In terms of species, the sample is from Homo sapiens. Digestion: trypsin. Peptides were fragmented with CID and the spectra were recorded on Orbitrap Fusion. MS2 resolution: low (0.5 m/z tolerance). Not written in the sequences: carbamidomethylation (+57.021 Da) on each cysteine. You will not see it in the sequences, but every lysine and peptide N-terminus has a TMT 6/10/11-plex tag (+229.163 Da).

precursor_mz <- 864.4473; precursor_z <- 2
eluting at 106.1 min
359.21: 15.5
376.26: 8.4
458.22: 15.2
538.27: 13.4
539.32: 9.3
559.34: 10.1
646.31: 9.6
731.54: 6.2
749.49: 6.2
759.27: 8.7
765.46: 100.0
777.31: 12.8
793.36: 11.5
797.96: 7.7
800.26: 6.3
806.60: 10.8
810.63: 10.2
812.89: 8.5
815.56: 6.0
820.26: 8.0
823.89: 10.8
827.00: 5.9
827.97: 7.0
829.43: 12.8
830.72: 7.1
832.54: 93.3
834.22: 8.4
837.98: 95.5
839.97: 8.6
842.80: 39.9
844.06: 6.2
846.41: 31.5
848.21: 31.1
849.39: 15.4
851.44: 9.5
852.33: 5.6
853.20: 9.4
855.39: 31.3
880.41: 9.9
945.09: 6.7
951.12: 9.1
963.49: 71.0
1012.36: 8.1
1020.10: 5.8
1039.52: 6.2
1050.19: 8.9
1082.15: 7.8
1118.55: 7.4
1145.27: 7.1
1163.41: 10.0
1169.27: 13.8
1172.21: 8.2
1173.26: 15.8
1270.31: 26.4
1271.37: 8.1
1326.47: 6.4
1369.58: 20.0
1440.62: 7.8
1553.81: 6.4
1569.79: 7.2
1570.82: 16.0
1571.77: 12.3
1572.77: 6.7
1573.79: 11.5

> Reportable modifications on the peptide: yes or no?
No, none to report.

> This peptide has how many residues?
Length: 13 residues.

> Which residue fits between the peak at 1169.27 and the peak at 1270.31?
Measured gap 101.04 versus residue mass 101.05: a match to threonine (T).

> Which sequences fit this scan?
EVTSMADSLYNIR
Confidence: 0.99

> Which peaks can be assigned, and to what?
  359.21 b1+
  458.22 b2+
  559.34 b3+
  646.31 b4+
  749.49 a5+
  759.27 b5-H2O+
  765.46 y6+
  777.31 b5+
  848.21 b6+
  849.39 b6+ iso1
  855.39 p-H2O++
  880.41 y7+
  963.49 b7+
  1050.19 b8+
  1163.41 b9+
  1169.27 y10+
  1270.31 y11+
  1271.37 y11+ iso1
  1326.47 b10+
  1369.58 y12+
  1440.62 b11+
  1553.81 b12+

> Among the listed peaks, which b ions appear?
b1, b2, b3, b4, b5, b6, b7, b8, b9, b10, b11 and b12.